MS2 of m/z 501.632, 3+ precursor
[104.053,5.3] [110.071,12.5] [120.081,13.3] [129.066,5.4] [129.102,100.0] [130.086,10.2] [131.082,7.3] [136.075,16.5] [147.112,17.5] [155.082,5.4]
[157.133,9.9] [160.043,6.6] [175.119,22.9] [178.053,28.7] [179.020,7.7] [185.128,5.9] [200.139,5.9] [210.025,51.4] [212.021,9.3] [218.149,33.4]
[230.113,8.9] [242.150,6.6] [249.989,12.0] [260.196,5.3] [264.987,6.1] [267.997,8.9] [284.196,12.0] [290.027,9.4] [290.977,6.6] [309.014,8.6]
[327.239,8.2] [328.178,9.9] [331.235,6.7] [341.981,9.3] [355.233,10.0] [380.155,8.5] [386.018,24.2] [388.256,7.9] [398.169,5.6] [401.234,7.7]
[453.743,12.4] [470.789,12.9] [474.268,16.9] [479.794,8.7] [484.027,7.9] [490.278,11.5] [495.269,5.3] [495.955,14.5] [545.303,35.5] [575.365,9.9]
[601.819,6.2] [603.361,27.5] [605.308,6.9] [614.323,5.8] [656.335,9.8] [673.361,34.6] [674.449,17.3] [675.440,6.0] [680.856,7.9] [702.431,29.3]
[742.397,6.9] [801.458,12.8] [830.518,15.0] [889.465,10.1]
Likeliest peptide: RYIGIVKQAGLER
Estimated confidence: high, 99%
Formula: C67H115N21O18
Bonds covered: 7 of 12
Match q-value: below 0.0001
From protein: Heterogeneous nuclear ribonucleoprotein F (HNRNPF, P52597)
Position in protein: 218-230
Taxon: Homo sapiens
Order taken from the database: R1-G4, G10-E12
Fragment matches:
immonium Y: 136.075
y1: 175.119
int AGL: 242.150
int IGI: 284.196
y6-H2O++: 328.178
y7++: 401.234
b8-H2O++: 470.789
y4: 474.268
b8++: 479.794
b4: 490.278
precursor-NH3+++: 495.955
y5: 545.303
a5: 575.365
b5: 603.361
y6-NH3: 656.335
y6: 673.361
b6: 702.431
y7: 801.458
b7: 830.518

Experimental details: The study's record names Homo sapiens and Mus musculus. Protein digestion was performed with trypsin. Spectrometer: Q Exactive.